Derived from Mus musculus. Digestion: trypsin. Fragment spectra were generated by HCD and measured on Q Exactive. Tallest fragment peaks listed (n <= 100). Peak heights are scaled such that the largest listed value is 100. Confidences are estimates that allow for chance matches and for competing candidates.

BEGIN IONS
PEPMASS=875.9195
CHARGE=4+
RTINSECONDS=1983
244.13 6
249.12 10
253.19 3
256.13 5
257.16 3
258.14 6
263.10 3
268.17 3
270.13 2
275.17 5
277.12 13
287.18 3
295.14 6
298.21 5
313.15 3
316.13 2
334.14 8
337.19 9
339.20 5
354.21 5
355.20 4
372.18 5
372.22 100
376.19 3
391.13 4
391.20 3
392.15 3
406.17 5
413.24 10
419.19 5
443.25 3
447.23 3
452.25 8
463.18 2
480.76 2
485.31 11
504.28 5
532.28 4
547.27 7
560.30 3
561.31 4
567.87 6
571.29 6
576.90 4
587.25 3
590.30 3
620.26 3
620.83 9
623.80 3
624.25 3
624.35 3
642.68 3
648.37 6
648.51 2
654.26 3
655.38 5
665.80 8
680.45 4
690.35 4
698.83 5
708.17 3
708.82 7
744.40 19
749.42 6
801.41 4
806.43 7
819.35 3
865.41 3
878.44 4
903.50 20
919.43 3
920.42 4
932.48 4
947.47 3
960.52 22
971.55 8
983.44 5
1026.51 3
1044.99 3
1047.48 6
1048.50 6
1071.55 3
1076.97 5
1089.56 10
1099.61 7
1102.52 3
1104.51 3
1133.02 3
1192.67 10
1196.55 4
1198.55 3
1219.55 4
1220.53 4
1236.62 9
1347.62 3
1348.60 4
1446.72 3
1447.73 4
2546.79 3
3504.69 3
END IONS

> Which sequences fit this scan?
ALLDFEDKN(deam)GDKVM(ox)AGDEWLFEGPGTYIPQK
P(correct): 0.95

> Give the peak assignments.
244.13 (internal DK), 249.12 (internal FE-CO), 256.13 (internal PGT), 257.16 (y(2)-H2O), 258.14 (y(2)-NH3), 263.10 (internal DF), 275.17 (y(2)), 277.12 (internal FE), 298.21 (b(3)), 313.15 (internal GPGT), 316.13 (internal EW), 334.14 (internal FEG), 339.20 (internal IPQ), 354.21 (y(3)-H2O), 355.20 (y(3)-NH3), 372.22 (y(3)), 391.13 (internal M(ox)AGD), 392.15 (internal DFE), 413.24 (b(4)), 419.19 (internal PGTY), 443.25 (y(8)-H2O^2+), 447.23 (internal LFEG), 452.25 (y(8)^2+), 480.76 (y(9)^2+), 485.31 (y(4)), 532.28 (internal PGTYI), 560.30 (b(5)), 648.37 (y(5)), 665.80 (b(12)-NH3^2+), 749.42 (y(6)), 806.43 (y(7)), 903.50 (y(8)), 932.48 (b(8)), 960.52 (y(9)), 983.44 (b(18)^2+), 1047.48 (b(9)), 1071.55 (y(10)-H2O), 1089.56 (y(10)), 1104.51 (b(10)), 1133.02 (b(20)^2+), 1219.55 (b(11)), 1236.62 (y(11)), 1347.62 (b(12)), 1446.72 (b(13)), 1447.73 (b(13) M+1)

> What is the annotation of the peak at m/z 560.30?
The signal at m/z 560.30 corresponds to b(5), namely the first 5 residues (ALLDF), charge 1+.

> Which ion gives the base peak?
m/z 372.22 is labelled y(3), which refers to the last 3 residues (PQK), charge 1+.